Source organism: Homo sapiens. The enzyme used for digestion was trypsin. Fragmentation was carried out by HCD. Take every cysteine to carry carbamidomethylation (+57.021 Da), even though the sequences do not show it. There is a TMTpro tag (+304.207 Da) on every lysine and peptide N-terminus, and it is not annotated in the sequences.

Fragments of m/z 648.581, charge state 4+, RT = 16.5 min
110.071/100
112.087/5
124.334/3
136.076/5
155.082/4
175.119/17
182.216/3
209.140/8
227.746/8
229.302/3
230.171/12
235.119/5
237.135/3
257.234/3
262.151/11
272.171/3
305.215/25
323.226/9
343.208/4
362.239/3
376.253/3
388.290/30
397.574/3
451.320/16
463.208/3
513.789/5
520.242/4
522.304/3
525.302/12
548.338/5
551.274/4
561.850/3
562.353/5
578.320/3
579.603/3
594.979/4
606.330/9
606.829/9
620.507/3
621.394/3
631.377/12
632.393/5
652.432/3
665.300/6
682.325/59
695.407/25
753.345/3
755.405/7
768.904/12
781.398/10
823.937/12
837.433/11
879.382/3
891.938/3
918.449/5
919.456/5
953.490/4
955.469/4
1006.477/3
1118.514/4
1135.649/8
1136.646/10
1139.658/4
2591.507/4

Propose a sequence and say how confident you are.
GYLGPPHQGPPMHHVPGHESR
Match probability: 99%
Lower-ranked matches: none in contention

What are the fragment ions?
110.071 [imm H], 112.087 [imm R-NH3], 136.076 [imm Y], 155.082 [internal GP], 175.119 [y1], 209.140 [internal HV-CO], 235.119 [internal PH], 237.135 [internal HV], 262.151 [y2], 305.215 [whole tag], 362.239 [b1], 513.789 [b7++], 525.302 [b2], 606.330 [b9++], 606.829 [b9++ 13C], 665.300 [y6-NH3], 682.325 [y6], 695.407 [b4], 768.904 [b12++], 781.398 [y7], 837.433 [b13++], 918.449 [y8], 919.456 [y8 13C]

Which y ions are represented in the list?
y1, y2, y6, y7 and y8.

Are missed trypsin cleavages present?
Missed cleavages: none.

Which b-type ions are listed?
b1, b2, b4, b7, b9, b12 and b13.